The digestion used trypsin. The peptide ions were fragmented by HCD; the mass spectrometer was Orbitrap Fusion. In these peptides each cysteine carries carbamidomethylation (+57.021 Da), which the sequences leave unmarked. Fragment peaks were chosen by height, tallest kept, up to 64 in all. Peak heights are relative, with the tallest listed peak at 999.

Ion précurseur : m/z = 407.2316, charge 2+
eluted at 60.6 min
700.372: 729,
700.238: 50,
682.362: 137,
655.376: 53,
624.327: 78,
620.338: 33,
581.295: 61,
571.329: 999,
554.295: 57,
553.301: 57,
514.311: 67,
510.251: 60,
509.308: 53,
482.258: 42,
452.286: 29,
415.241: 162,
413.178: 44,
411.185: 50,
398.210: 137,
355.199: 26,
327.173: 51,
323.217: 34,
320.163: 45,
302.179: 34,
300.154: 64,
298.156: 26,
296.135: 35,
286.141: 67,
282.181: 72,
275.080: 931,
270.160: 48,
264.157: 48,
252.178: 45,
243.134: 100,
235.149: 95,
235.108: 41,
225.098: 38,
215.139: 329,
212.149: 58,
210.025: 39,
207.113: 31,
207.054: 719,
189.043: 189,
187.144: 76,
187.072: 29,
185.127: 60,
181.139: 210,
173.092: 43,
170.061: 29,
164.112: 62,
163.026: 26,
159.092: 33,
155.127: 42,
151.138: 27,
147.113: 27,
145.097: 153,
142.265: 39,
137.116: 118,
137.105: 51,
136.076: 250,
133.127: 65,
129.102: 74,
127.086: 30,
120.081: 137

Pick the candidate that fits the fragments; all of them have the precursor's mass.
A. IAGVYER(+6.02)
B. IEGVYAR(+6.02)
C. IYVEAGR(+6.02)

Candidate B. Compare the matched b and y ions: 3 for A, 8 for B and 2 for C.

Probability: 99%
Fragment annotation: 181.139 y(1) | 252.178 y(2) | 415.241 y(3) | 514.311 y(4) | 571.329 y(5) | 700.372 y(6) | 243.134 b(2) | 300.154 b(3) | 164.112 y(1)-17 | 235.149 y(2)-17 | 398.210 y(3)-17 | 682.362 y(6)-18 | 215.139 a(2) | 187.072 int(EG) | 207.113 int(YA-28) | 235.108 int(YA) | 286.141 int(EGV) | 320.163 int(GVY) | 136.076 immonium Y